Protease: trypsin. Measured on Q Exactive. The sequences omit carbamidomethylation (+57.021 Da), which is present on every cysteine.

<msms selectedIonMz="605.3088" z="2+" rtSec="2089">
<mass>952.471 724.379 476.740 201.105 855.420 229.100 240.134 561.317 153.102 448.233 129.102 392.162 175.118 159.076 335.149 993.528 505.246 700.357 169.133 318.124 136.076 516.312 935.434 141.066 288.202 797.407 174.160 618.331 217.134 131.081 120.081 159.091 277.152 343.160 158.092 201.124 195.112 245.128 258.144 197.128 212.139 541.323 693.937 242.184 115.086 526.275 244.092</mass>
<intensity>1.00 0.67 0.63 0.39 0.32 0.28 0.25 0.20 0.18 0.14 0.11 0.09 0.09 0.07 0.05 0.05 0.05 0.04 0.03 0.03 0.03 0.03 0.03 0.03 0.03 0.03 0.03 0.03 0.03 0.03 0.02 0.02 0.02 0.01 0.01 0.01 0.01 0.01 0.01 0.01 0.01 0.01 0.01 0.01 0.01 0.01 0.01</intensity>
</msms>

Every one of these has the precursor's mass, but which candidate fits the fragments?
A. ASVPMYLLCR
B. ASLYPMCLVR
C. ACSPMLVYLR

Answer: A
b and y ions with a match: 11 for A, 3 for B and 2 for C.

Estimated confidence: 99%
Fragment assignments:
* 131.081 = a2
* 136.076 = immonium Y
* 141.066 = b2-18
* 158.092 = y1-17
* 159.076 = b2
* 169.133 = internal VP-28
* 175.118 = y1
* 197.128 = internal VP
* 201.105 = internal PM-28
* 229.100 = internal PM
* 240.134 = b3-18
* 258.144 = b3
* 277.152 = internal YL
* 318.124 = y2-17
* 335.149 = y2
* 392.162 = internal PMY
* 448.233 = y3
* 476.740 = y7(2+)
* 505.246 = internal PMYL
* 526.275 = y8(2+)
* 561.317 = y4
* 618.331 = internal PMYLL
* 724.379 = y5
* 855.420 = y6
* 952.471 = y7